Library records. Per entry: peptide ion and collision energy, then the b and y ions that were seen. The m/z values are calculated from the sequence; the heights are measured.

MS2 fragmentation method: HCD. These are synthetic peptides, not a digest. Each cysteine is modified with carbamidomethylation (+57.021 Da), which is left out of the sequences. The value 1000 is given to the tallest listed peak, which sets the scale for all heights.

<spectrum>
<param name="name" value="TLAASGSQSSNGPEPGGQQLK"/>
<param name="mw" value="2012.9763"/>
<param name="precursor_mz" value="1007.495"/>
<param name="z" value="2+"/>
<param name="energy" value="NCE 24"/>
<mz>215.139 260.197 286.176 357.213 388.255 444.245 573.336 716.357 727.410 785.876 803.389 829.392 864.911 900.430 953.505 1004.464 1010.527 1061.486 1124.569 1211.601 1287.581 1298.634 1426.692 1513.724 1570.746 1657.778</mz>
<intensity>40 40 140 40 90 40 30 110 1000 30 80 130 180 150 210 100 360 50 180 210 300 270 80 90 130 140</intensity>
<annotation>"b2" "y2" "b3" "b4" "y3" "b5" "y5" "b8" "y7" "y16^2+" "b9" "y17^2+" "y18^2+" "y19^2+" "y9" "b11" "y10" "b12" "y11" "y12" "b14" "y13" "y14" "y15" "y16" "y17"</annotation>
</spectrum>

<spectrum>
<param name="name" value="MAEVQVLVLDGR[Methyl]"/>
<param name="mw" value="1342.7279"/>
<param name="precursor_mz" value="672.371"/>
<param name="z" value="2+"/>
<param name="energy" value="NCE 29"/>
<mz>189.135 203.085 246.156 332.127 361.183 431.196 474.267 559.254 573.336 658.323 686.420 771.407 785.488 913.547 1012.615 1141.658 1212.695</mz>
<intensity>60 550 500 1000 210 250 410 160 540 130 890 40 540 510 120 40 20</intensity>
<annotation>"y1" "b2" "y2" "b3" "y3" "b4" "y4" "b5" "y5" "b6" "y6" "b7" "y7" "y8" "y9" "y10" "y11"</annotation>
</spectrum>

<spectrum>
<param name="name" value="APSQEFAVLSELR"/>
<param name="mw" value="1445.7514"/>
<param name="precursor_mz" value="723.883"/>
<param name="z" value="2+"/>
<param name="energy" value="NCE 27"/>
<mz>169.097 175.119 256.129 288.203 384.188 417.246 504.278 513.230 596.322 617.362 639.838 660.299 688.364 716.430 731.336 787.467 830.404 934.536 943.488 1063.578 1159.563 1191.637 1278.669 1375.722</mz>
<intensity>230 80 130 260 230 110 430 350 50 680 60 210 1000 580 150 760 170 920 100 640 30 190 520 20</intensity>
<annotation>"b2" "y1" "b3" "y2" "b4" "y3" "y4" "b5" "y10^2+" "y5" "y11^2+" "b6" "y12^2+" "y6" "b7" "y7" "b8" "y8" "b9" "y9" "b11" "y10" "y11" "y12"</annotation>
</spectrum>

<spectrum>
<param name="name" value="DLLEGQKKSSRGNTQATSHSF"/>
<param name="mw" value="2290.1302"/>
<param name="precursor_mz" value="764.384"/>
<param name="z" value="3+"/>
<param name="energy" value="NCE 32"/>
<mz>166.086 229.118 253.118 342.202 390.177 471.245 477.209 578.257 650.354 690.319 707.376 754.366 818.414 821.929 857.448 907.971 910.954 951.487 975.475 1020.017 1032.017</mz>
<intensity>177 1000 529 412 353 118 118 118 118 118 118 294 235 118 177 353 824 941 588 177 412</intensity>
<annotation>"y1" "b2" "y2" "b3" "y3" "b4" "y4" "y5" "b12^2+" "y13^2+" "b13^2+" "y14^2+" "y15^2+" "b15^2+" "b16^2+" "b17^2+" "y17^2+" "b18^2+" "y18^2+" "b19^2+" "y19^2+"</annotation>
</spectrum>

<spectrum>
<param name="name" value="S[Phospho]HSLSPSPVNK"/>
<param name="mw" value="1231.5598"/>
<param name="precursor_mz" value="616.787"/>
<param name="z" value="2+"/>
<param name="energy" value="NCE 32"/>
<mz>147.113 261.156 305.065 360.224 392.097 457.277 505.181 533.288 592.213 641.362 728.394 776.297 841.478 928.510 972.419</mz>
<intensity>320 1000 490 50 200 750 100 100 140 830 740 130 410 700 60</intensity>
<annotation>"y1" "y2" "b2" "y3" "b3" "y4" "b4" "y10^2+" "b5" "y6" "y7" "b7" "y8" "y9" "b9"</annotation>
</spectrum>

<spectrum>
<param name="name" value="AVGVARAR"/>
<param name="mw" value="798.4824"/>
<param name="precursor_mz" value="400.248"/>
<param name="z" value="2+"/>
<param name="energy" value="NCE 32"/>
<mz>171.113 175.119 228.134 237.151 246.156 286.685 315.196 327.203 364.730 402.257 473.294 554.341 572.363 625.378 629.384 728.453</mz>
<intensity>556 711 444 44 133 67 422 44 667 67 578 178 156 67 1000 67</intensity>
<annotation>"b2" "y1" "b3" "y4^2+" "y2" "y5^2+" "y6^2+" "b4" "y7^2+" "y3" "y4" "b6" "y5" "b7" "y6" "y7"</annotation>
</spectrum>

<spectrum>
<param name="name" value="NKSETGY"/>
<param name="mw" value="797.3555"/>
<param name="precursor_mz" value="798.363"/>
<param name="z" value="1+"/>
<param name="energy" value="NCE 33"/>
<mz>182.081 239.103 243.145 330.177 340.150 459.220 556.225 560.267 617.289 684.320</mz>
<intensity>156 178 1000 544 355 700 78 333 233 333</intensity>
<annotation>"y1" "y2" "b2" "b3" "y3" "b4" "y5" "b5" "b6" "y6"</annotation>
</spectrum>

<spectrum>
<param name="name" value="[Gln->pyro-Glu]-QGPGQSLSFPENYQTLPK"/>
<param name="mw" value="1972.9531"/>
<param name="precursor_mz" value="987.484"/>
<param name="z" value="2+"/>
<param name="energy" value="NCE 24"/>
<mz>244.166 266.114 323.135 357.250 451.194 458.297 538.226 586.356 651.310 738.342 749.419 863.462 885.410 903.457 992.505 1089.557 1236.626 1323.658 1388.612 1436.742 1523.774</mz>
<intensity>800 30 130 90 680 60 370 50 120 90 30 40 20 60 10 1000 260 320 30 70 110</intensity>
<annotation>"y2" "b3" "b4" "y3" "b5" "y4" "b6" "y5" "b7" "b8" "y6" "y7" "b9" "y16^2+" "y8" "y9" "y10" "y11" "b13" "y12" "y13"</annotation>
</spectrum>

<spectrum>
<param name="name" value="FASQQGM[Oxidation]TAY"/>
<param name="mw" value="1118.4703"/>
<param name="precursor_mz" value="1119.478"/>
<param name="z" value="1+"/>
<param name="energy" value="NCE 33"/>
<mz>219.113 306.145 434.203 562.262 619.283 686.281 766.319 814.340 867.367</mz>
<intensity>1000 210 750 930 370 410 360 240 350</intensity>
<annotation>"b2" "b3" "b4" "b5" "b6" "y6" "b7" "y7" "b8"</annotation>
</spectrum>